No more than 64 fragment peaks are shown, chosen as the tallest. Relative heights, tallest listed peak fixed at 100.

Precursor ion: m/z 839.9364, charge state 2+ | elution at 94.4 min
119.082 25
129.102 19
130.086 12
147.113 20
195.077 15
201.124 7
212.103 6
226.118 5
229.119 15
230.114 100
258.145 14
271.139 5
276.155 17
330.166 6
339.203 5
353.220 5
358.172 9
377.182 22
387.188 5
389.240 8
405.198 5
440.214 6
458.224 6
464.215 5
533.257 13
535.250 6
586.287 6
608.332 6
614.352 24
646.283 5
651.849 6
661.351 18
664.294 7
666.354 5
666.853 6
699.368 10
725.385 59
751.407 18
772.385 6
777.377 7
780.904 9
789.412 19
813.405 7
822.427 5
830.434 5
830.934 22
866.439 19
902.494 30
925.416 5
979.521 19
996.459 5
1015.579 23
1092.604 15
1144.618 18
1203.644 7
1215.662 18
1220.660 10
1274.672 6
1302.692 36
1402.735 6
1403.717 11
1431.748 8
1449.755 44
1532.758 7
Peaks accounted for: 147.113: y_1+, 276.155: y_2+, 405.198: y_3+, 533.257: y_4+, 661.351: y_5+, 789.412: y_6+, 902.494: y_7+, 1015.579: y_8+, 1144.618: y_9+, 1215.662: y_10+, 608.332: y_10++, 1302.692: y_11+, 651.849: y_11++, 1449.755: y_12+, 725.385: y_12++, 230.114: b_2+, 377.182: b_3+, 464.215: b_4+, 535.250: b_5+, 664.294: b_6+, 777.377: b_7+, 1274.672: b_11+, 1403.717: b_12+, 1532.758: b_13+, 129.102: y_1-H2O+, 130.086: y_1-NH3+, 258.145: y_2-H2O+, 387.188: y_3-H2O+, 772.385: y_6-NH3+, 1431.748: y_12-H2O+, 780.904: y_13-NH3++, 212.103: b_2-H2O+, 646.283: b_6-H2O+, 830.934: parent-H2O++
Best match: TQFSAEIIQKQEEK, 0.99
Modifications: none; Chemical formula: C73H119N19O26; Theoretical neutral mass: 1677.8574 Da; Precursor error: +0.5 ppm; Share of listed intensity explained: 68%; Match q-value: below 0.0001; Precursor neutral mass: 1677.858 Da; Order not shown by the fragments: T1-Q2

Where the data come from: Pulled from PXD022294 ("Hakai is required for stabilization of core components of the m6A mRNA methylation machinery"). Derived from Drosophila melanogaster. Recorded for this sample: strain: S2R+; material: cells; genotype: control knockdown (lacZ dsRNA). Digest: trypsin. These are HCD spectra acquired on Q Exactive Plus.